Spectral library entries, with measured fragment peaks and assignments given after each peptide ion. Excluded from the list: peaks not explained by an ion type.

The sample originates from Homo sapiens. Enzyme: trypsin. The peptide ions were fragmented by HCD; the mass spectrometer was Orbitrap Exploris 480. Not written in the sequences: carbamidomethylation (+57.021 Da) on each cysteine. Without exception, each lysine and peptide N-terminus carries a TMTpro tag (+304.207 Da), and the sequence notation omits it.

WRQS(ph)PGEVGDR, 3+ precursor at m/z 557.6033
112.087 17 Imm-R-NH3
155.082 3 internal-PG
157.109 4 y1-H2O
158.092 11 y1-NH3
159.091 7 Imm-W
175.119 77 y1
273.119 5 y2-NH3
284.124 8 internal-PGE
305.214 8 cleaved tag
324.201 28 b2++
330.141 8 y3-NH3
347.168 8 y3
365.180 5 y7++
383.193 4 internal-PGEV
388.231 5 b3++
422.741 71 b4-H3PO4++
429.210 4 y4-NH3
446.235 26 y4
463.297 4 a1
491.295 9 b1
499.776 3 b6-H3PO4++
524.945 78 p-H3PO4+++
555.240 5 internal-PGEVGD
564.300 11 b7-H3PO4++
575.278 8 y5
613.288 4 b7++
630.367 10 b2-NH3
632.299 18 y6
647.395 4 b2
711.343 7 y7-H2O
712.329 6 y7-NH3
729.352 100 y7
758.427 6 b3-NH3
798.375 13 y8-H3PO4
926.431 12 y9-H3PO4
ID confidence: firm